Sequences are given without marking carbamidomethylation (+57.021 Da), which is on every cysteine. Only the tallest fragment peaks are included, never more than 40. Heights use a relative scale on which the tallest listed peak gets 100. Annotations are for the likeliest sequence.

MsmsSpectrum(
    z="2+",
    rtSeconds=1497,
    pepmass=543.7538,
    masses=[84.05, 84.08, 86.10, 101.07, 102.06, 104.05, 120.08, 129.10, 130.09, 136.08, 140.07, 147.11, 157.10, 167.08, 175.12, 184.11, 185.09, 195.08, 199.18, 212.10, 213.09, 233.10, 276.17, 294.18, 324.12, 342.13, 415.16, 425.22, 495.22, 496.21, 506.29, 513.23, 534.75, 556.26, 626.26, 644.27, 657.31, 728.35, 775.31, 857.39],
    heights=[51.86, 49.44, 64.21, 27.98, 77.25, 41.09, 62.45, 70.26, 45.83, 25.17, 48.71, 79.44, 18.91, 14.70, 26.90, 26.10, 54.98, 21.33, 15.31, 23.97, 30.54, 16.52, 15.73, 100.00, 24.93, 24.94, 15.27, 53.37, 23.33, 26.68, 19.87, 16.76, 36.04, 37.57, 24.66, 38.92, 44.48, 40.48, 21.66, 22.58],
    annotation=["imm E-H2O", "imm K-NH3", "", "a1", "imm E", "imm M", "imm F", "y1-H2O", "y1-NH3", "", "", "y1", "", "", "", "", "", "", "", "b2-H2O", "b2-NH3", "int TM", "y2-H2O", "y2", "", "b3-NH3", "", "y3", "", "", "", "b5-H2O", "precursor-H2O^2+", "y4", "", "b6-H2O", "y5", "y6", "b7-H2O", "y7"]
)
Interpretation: QTEATMMFK 99%
Mods: none
Formula: C46H75N11O15S2
Calculated mass: 1085.4886 Da
Error: +4.1 ppm
Bond coverage: 7 of 8

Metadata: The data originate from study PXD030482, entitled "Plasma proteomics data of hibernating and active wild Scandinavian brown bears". Biological source: Ursus arctos arctos. Sample conditions: material: blood plasma (EDTA); extract: 50K MWCO filter permeate. The peptides come from proteins digested with trypsin. Instrument and fragmentation method: Q Exactive HF, HCD.